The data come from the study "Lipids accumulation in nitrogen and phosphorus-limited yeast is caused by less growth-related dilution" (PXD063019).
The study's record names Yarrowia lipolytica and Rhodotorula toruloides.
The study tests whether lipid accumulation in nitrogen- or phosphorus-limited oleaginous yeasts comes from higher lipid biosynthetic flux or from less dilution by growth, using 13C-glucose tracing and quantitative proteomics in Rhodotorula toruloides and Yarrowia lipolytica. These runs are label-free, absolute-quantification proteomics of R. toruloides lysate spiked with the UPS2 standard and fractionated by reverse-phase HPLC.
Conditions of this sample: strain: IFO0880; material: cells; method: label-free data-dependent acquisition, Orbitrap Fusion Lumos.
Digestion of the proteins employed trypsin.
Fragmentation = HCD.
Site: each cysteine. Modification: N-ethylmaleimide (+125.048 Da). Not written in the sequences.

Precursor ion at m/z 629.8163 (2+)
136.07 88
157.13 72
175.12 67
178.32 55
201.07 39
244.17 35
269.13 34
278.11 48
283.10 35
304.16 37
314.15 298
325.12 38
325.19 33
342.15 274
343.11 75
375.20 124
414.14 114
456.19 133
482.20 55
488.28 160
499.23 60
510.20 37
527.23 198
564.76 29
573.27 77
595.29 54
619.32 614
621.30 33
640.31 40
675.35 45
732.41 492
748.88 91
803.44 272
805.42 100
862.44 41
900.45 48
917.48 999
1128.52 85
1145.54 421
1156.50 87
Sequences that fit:
  ICNAIMLAER | 99%
Modified residues: only the fixed ones
Precursor error: -2.3 ppm
Matched intensity: 83%
Bond coverage: 9 of 9
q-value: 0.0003
Residues whose order the peaks leave open: none
Fragment matches: 175.12 y1, 304.16 y2, 314.15 a2, 342.15 b2, 343.11 internal CN, 375.20 y3, 414.14 internal CNA, 456.19 b3, 488.28 y4, 499.23 a4, 510.20 b4-17, 527.23 b4, 564.76 y9-17^2, 573.27 y9^2, 619.32 y5, 621.30 parent-17^2, 640.31 b5, 732.41 y6, 803.44 y7, 900.45 y8-17, 917.48 y8, 1128.52 y9-17, 1145.54 y9